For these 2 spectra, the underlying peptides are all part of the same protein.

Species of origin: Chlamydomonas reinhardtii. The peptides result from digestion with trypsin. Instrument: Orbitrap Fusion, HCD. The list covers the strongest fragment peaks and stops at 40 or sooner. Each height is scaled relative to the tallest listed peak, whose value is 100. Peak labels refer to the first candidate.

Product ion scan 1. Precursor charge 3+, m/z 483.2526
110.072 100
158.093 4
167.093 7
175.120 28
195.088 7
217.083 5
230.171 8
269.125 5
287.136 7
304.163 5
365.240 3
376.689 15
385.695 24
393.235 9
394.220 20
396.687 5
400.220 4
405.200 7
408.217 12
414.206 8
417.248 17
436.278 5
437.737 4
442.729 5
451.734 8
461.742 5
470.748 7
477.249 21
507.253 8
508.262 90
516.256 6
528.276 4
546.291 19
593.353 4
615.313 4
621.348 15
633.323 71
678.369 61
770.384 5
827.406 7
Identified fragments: 110.072 = imm. H, 158.093 = y(1)-17, 167.093 = internal-GH-28, 175.120 = y(1), 195.088 = internal-GH, 217.083 = internal-SE, 230.171 = cleaved tag, 287.136 = y(2)-17, 304.163 = y(2), 365.240 = a(1), 376.689 = y(6)-18(2+), 385.695 = y(6)(2+), 393.235 = b(1), 400.220 = y(3)-17, 405.200 = y(7)-18(2+), 408.217 = b(5)(2+), 414.206 = y(7)(2+), 417.248 = y(3), 442.729 = b(6)-18(2+), 451.734 = b(6)(2+), 461.742 = y(8)-18(2+), 470.748 = y(8)(2+), 477.249 = precursor-18(3+), 507.253 = b(7)-18(2+), 508.262 = b(2), 516.256 = b(7)(2+), 528.276 = y(4)-18, 546.291 = y(4), 593.353 = a(3), 615.313 = y(5)-18, 621.348 = b(3), 633.323 = y(5), 678.369 = b(4), 770.384 = y(6), 827.406 = y(7)
Top hit: (tmt)-YDIGHSEIER
Reliability: confident, 99%

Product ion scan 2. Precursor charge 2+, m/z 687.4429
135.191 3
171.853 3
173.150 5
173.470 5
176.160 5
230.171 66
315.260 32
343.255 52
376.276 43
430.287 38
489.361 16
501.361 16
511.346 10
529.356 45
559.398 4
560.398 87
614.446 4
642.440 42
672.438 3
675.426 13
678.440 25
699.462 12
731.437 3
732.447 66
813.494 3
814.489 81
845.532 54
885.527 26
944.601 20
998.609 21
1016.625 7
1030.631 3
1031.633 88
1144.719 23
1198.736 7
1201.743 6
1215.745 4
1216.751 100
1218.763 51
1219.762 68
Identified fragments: 230.171 = cleaved tag, 315.260 = a(1), 343.255 = b(1), 376.276 = y(1), 430.287 = b(2), 489.361 = y(2), 501.361 = a(3), 511.346 = b(3)-18, 529.356 = b(3), 560.398 = y(3), 614.446 = a(4), 642.440 = b(4), 675.426 = y(4), 678.440 = precursor-18(2+), 699.462 = b(5), 732.447 = y(5), 814.489 = b(6), 845.532 = y(6), 885.527 = b(7), 944.601 = y(7), 998.609 = b(8), 1031.633 = y(8)
Top hit: (tmt)-ISVLGDALK(tmt)
Reliability: confident, 99%

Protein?
Uncharacterized protein (CHLRE_05g234637v5, A8JE07).

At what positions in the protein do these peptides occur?
ISVLGDALK (4-12), YDIGHSEIER (79-88).

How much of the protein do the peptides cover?
Together they cover 19 out of 130 residues (15%).